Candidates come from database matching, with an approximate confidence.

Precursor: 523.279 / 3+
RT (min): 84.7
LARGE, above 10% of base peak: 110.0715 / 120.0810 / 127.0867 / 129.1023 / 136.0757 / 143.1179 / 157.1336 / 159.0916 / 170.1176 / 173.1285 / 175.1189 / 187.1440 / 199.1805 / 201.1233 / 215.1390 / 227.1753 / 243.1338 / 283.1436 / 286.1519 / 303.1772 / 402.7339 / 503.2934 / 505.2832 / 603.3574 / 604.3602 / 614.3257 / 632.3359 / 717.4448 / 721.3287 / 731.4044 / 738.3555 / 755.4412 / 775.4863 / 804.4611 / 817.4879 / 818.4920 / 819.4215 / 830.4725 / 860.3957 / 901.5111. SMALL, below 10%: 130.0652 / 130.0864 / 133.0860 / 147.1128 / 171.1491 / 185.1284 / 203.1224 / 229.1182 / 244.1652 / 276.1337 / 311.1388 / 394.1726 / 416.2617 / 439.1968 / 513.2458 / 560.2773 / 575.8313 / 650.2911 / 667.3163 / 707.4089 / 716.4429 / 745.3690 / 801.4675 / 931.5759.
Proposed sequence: YFQGK[Carbamyl]AVVESIQR
Confidence: 90%
Modified residues: carbamylation on K5
Monoisotopic mass: 1566.8154 Da
Bonds covered: 10 of 12
Precursor neutral mass: 1566.815 Da
What each peak is: 632.34 (y5+), 731.40 (y6+), 503.29 (y4+), 136.08 (imm(Y)), 175.12 (y1+), 120.08 (imm(F)), 283.14 (a2+), 173.13 (int SI-CO), 721.33 (b6-NH3+), 201.12 (int SI), 614.33 (y5-H2O+), 830.47 (y7+), 303.18 (y2+), 286.15 (y2-NH3+), 901.51 (y8+), 738.36 (b6+), 819.42 (b7-H2O+), 229.12 (int VE), 416.26 (y3+), 439.20 (b3+), 650.29 (b5-NH3+), 311.14 (b2+), 276.13 (int FQ), 667.32 (b5+)

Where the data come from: Digest: trypsin. The measurements used Q Exactive HF as the mass spectrometer and HCD for fragmentation.